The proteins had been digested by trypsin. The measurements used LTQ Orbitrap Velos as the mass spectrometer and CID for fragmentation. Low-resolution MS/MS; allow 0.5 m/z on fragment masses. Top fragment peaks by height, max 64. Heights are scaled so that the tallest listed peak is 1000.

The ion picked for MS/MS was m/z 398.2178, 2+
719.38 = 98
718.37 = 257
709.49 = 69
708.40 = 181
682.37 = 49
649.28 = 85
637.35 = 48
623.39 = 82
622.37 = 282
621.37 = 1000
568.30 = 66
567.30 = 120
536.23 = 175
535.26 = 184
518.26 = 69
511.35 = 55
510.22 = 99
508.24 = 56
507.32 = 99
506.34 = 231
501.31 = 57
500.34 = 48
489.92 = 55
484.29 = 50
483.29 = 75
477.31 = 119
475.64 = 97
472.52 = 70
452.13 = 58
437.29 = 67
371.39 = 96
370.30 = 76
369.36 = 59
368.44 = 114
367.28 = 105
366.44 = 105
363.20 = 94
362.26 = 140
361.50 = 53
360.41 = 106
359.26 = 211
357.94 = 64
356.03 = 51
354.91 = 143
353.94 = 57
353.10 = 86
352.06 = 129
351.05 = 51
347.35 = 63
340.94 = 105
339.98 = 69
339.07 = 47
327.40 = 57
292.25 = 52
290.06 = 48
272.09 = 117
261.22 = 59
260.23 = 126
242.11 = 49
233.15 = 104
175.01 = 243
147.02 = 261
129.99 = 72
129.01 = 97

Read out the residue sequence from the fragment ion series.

The 2+ precursor ion, m/z 398.2178, has neutral mass 794.421 Da.

Series: y; read from: C-terminus; start: water plus a proton (19.018):
y2 260.23: +241.21 = maybe K/Q + L/I; order not shown
y3 359.26: +99.03 = V
y4 506.34: +147.08 = F
y5 621.37: +115.03 = D
y6 708.40: +87.03 = S
Last y -> MH+ (whole peptide): 87.03 = S

b series, N-terminal end first, starting from the mass of a proton (1.007):
b2 175.01: +174.00 = a mass that would fit S + S
b3 290.06: +115.05 = D
b4 437.29: +147.23 = F
b6 649.28: +211.99 = maybe D + P, or L/I + V; order not shown
The gap from the last b ion to the whole peptide (MH+, less water) is 128.14, which corresponds to K/Q

Between the cleavages of b 649.28 and y 260.23, by the precursor mass: 113.07 = L/I

Result: SSDFVIK, 794.417 Da (calculated). The mass differences alone cannot distinguish L from I or K from Q.

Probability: 99%
Annotation: 129.01 = y1-H2O; 147.02 = y1 or a2; 175.01 = b2; 242.11 = y2-H2O; 260.23 = y2; 272.09 = b3-H2O; 290.06 = b3; 354.91 = y6^2+; 359.26 = y3; 437.29 = b4; 506.34 = y4; 507.32 = y4 M+1; 518.26 = b5-H2O; 621.37 = y5; 622.37 = y5 M+1; 649.28 = b6; 708.40 = y6; 709.49 = y6 M+1